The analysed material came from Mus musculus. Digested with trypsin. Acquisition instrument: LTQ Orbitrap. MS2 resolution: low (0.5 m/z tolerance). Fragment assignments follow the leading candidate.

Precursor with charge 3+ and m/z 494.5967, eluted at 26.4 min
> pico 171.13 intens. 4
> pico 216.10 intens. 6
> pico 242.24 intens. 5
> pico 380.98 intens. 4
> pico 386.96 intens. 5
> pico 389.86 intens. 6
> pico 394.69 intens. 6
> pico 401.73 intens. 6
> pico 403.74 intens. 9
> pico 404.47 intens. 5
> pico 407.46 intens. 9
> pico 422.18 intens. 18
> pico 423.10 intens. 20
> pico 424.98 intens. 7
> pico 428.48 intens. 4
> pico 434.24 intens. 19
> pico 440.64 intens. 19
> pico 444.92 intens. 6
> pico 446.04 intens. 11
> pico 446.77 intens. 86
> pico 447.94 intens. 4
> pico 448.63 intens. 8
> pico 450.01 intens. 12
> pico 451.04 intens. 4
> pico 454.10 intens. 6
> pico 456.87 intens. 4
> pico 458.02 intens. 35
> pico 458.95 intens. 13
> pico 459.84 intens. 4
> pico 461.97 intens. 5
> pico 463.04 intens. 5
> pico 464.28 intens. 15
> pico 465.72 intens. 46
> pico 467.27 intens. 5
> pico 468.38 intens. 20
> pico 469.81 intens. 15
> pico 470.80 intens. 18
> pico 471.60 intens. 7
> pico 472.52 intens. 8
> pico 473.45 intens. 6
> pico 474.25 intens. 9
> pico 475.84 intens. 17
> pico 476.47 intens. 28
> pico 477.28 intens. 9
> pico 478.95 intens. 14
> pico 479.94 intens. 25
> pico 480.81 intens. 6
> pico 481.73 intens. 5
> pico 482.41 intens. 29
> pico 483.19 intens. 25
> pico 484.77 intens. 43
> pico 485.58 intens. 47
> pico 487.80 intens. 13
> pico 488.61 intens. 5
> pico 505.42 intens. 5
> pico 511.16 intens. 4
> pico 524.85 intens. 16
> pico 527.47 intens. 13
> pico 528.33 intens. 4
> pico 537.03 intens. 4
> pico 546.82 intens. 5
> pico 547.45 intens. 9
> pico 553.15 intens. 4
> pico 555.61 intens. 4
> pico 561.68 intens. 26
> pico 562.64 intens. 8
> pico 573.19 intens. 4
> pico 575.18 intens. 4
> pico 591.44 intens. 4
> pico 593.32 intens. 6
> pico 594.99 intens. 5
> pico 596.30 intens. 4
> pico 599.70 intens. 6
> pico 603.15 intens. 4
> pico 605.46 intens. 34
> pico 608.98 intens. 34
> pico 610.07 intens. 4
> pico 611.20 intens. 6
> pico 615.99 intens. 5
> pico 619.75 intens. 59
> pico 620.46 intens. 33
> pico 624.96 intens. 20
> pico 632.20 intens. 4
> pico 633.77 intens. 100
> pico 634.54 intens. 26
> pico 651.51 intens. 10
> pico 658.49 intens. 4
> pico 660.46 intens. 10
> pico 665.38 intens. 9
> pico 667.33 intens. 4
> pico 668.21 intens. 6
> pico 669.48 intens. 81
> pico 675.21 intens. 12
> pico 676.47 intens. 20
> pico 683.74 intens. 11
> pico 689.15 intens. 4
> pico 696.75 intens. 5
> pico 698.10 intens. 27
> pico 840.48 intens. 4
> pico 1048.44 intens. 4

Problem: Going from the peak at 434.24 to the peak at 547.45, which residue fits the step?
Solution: Spacing 113.21 -> leucine or isoleucine (L/I), residue mass 113.08.

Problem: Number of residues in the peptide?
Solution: The peptide is 15 residues long.

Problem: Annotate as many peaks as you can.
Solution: 434.24: y4+; 547.45: y5+ +L; 676.47: y6+ +E; 407.46: y7++ +H; 458.02: y8++ +T; 561.68: y10++ +HA; 605.46: y11++ +S; 633.77: y12++ +G; 423.10: y12+++; 669.48: y13++ +A; 446.77: y13+++; 698.10: y14++ +G; 465.72: y14+++; 216.10: b3+ +SGA; 403.74: b9++; 468.38: b10++ +E; 1048.44: b11+ +L; 524.85: b11++; 608.98: b13++ +PA; 665.38: b14++ +I; 658.49: y6-H2O+

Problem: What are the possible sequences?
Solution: SGAGSHATHELPAIK(+6) (prob. 99%)

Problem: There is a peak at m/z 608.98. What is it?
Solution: At m/z 608.98: b13++, corresponding to the first 13 residues (SGAGSHATHELPA), charge 2+.